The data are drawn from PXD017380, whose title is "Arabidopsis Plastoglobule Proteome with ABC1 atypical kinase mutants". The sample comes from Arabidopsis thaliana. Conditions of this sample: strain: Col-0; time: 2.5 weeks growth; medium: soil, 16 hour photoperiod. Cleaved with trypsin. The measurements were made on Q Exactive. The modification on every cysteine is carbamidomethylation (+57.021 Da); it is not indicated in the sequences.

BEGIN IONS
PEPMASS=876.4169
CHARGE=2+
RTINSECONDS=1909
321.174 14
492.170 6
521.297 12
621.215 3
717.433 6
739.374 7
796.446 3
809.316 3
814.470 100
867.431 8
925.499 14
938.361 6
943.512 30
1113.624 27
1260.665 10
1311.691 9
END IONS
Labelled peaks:
* 321.174 = y3 +SSK
* 521.297 = y5 +SI
* 814.470 = y8 +PPV
* 943.512 = y9 +E
* 1113.624 = y11 +GI
* 1260.665 = y12 +M[Oxidation]
* 492.170 = b4
* 809.316 = b7 +M[Oxidation]GI
* 938.361 = b8 +E
* 796.446 = y8-H2O
* 925.499 = y9-H2O
* 1311.691 = y13-CH4SO
Leading candidate: M[Oxidation]TQDM[Oxidation]GIEPPVSISSK [90%]
PTMs: oxidation on M1 and oxidation on M5
Monoisotopic mass: 1750.8117 Da
Precursor mass error: +4.3 ppm
Explained intensity: 91%
Bond coverage: 6 of 15
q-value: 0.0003
Neutral mass: 1750.819 Da
Residues whose order the peaks leave open: M1-D4, G6-I7, P9-V11, S12-I13, S14-K16